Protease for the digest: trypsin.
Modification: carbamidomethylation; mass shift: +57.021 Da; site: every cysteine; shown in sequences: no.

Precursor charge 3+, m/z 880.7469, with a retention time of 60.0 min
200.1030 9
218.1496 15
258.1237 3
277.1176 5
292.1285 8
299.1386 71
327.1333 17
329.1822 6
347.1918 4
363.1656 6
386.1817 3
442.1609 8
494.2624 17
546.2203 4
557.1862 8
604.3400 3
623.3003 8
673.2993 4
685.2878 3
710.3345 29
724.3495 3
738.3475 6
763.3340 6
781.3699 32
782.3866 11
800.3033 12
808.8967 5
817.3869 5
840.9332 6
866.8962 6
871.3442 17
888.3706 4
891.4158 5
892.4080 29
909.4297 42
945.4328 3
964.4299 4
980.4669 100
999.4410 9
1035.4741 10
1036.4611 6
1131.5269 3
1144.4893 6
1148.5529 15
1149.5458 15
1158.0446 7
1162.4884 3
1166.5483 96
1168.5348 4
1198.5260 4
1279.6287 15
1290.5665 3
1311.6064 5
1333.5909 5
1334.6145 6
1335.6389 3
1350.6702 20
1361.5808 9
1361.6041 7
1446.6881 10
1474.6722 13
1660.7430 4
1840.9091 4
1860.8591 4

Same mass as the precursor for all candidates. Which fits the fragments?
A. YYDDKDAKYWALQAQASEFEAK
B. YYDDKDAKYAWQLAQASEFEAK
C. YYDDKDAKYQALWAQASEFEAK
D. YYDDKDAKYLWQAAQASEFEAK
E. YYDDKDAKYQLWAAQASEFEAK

Answer C: YYDDKDAKYQALWAQASEFEAK.

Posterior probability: 99%
Fragment annotation:
internal QA: 200.1030
y2: 218.1496
internal WA: 258.1237
internal EF: 277.1176
internal YQ: 292.1285
a2: 299.1386
b2: 327.1333
y3-H2O: 329.1822
y3: 347.1918
internal YQA: 363.1656
internal WAQ: 386.1817
b3: 442.1609
y4: 494.2624
b4: 557.1862
y5: 623.3003
b5: 685.2878
y6: 710.3345
y7: 781.3699
b6: 800.3033
b7: 871.3442
y8-H2O: 891.4158
y8-NH3: 892.4080
y8: 909.4297
y9: 980.4669
b8: 999.4410
b9-H2O: 1144.4893
b9: 1162.4884
y10: 1166.5483
y11: 1279.6287
b10: 1290.5665
y12: 1350.6702
b11: 1361.6041
a12: 1446.6881
b12: 1474.6722
b13: 1660.7430
y16: 1840.9091